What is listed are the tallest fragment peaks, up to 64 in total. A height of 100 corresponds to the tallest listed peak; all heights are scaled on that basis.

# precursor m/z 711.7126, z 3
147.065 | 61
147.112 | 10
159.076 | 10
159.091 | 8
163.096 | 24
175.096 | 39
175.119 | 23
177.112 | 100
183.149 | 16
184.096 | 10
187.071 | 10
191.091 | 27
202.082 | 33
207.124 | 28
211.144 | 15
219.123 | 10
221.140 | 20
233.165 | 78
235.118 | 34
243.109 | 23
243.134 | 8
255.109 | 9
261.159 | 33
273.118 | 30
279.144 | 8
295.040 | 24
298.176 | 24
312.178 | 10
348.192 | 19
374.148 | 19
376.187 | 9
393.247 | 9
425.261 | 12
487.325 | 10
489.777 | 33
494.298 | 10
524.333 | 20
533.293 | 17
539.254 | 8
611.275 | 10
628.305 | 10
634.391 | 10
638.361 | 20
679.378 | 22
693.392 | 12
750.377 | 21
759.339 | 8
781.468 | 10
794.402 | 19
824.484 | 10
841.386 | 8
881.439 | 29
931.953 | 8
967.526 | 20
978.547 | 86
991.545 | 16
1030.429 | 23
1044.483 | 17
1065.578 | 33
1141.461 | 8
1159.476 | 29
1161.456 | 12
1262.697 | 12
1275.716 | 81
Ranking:
#1 NSALNQMVPLSPGSNVVIHR: 0.99
Chemical formula: C91H153N29O28S; Explained intensity: 36%; Backbone bonds with an ion: 11 of 19; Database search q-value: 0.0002; Protein match: Tiggrin (Tig, Q9VMD9); Neutral mass: 2132.116 Da; Residues whose order the peaks leave open: N1-S2, L4-Q6, P9-L10, P12-V16
Annotated peaks: y9 at 978.55 | y12 at 1275.72 | b2 at 202.08 | y9(2+) at 489.78 | y10 at 1065.58 | b3 at 273.12 | int(PLS) at 298.18 | y1 at 175.12 | y13-NH3(2+) at 679.38 | y12(2+) at 638.36 | y4 at 524.33 | int(NQM) at 374.15 | y10(2+) at 533.29 | y3 at 425.26 | y2 at 312.18 | b6 at 628.31 | b6-NH3 at 611.28 | b3-H2O at 255.11 | b8-NH3 at 841.39 | b7 at 759.34

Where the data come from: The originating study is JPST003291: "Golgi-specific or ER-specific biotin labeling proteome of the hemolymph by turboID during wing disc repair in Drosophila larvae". In terms of species, the sample is from Drosophila melanogaster. Recorded for this sample: material: larval hemolymph; genotype: fat body Mgat2-V5-TurboID (Golgi-targeted); treatment: wing disc ablation. Cleaved with trypsin. Recorded with HCD fragmentation (instrument: Q Exactive).